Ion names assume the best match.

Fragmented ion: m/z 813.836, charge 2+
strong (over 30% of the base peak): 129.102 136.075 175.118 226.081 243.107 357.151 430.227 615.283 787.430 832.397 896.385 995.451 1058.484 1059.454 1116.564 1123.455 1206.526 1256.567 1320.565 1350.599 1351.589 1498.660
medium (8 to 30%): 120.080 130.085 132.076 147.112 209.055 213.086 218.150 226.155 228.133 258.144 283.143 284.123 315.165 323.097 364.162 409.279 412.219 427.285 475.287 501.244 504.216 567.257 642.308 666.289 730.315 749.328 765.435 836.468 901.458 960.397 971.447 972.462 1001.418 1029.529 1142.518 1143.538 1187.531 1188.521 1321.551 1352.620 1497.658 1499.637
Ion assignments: 175.118 -> y1 +R | 666.289 -> y5 | 960.397 -> y7 +FM(+15.99) | 1123.455 -> y8 +Y | 243.107 -> b2 +NQ | 357.151 -> b3 +N | 504.216 -> b4 +F | 896.385 -> y7-CH4SO | 1059.454 -> y8-CH4SO | 1206.526 -> y9-CH4SO | 1320.565 -> y10-CH4SO | 226.081 -> b2-NH3 | 120.080 -> F immonium | 136.075 -> Y immonium
Peptide candidates: {"NQNFYFM(+15.99)EM(+15.99)NTR": "very strong, 99%"}
Molecular formula: C69H99N19O23S2
Calculated monoisotopic mass: 1625.6603 Da
Cleavages seen: 6 of 11
Observed mass: 1625.657 Da
Stretches of unproven order: N1-Q2, F6-M7, E8-T11
Another precursor seems to contribute: AVLNLSGANPSQTVQK [z=2] - 147.112 -> y1 | 475.287 -> y4 | 787.430 -> y7 | 1029.529 -> y10 | 1116.564 -> y11

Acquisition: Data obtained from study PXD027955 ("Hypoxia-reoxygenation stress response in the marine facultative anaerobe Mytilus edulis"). The sample was taken from Mytilus edulis. Recorded for this sample: material: digestive gland mitochondria; extract: phosphoprotein enrichment; treatment: normoxic control. Protein digestion was performed with trypsin. Measured on Q Exactive.